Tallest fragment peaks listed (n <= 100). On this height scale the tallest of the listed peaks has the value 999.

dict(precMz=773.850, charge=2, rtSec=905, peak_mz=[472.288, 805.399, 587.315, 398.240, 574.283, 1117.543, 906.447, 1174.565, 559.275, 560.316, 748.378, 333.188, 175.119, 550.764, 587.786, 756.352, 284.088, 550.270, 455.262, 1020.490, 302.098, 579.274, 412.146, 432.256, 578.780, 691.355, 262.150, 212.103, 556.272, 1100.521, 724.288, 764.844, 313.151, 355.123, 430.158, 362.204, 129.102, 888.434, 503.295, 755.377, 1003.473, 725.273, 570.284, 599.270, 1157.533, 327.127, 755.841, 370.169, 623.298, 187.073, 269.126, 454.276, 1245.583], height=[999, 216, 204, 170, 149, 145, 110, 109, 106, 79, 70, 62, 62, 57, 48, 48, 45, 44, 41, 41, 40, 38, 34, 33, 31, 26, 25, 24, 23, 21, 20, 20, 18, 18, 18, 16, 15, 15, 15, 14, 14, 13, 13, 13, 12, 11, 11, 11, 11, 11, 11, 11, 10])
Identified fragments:
- y1 +R, 175.119
- y2 +S, 262.150
- y3 +A, 333.188
- y4 +V, 432.256
- y5 +A, 503.295
- y6 +G, 560.316
- y7 +M, 691.355
- y8 +G, 748.378
- y9 +G, 805.399
- y10 +T, 906.447
- y11 +N, 1020.490
- y12 +P, 1117.543
- y12²⁺, 559.275
- y13 +G, 1174.565
- y13²⁺, 587.786
- y14²⁺ +A, 623.298
- b2 +EG, 187.073
- b3 +D, 302.098
- b5 +AG, 430.158
- y10-H2O, 888.434
- y11-NH3, 1003.473
- y12-NH3, 1100.521
- y12-H2O²⁺, 550.270
- y12-NH3²⁺, 550.764
- y13-NH3, 1157.533
- y13-H2O²⁺, 578.780
- y13-NH3²⁺, 579.274
- b3-H2O, 284.088
- b4-H2O, 355.123
- b5-H2O, 412.146
- b8-H2O, 724.288
- b8-NH3, 725.273
- precursor-H2O²⁺, 764.844
- PN internal, 212.103
- GPN internal, 269.126
- PNT internal, 313.151
- GPNT internal, 370.169
Top hit: EGDAGPNTGGMGAVASR (0.99)
Molecular formula: C60H99N21O25S; Theoretical neutral mass: 1545.6842 Da; Backbone bonds with an ion: 15 of 16; Protein: Phosphoribosylamine--glycine ligase (purD, B2UN65); Precursor neutral mass: 1545.685 Da

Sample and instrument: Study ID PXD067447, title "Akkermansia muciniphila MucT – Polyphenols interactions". Derived from Akkermansia muciniphila ATCC BAA-835. The protease here was trypsin. The instrument was Orbitrap Exploris 480, and the fragmentation method was HCD.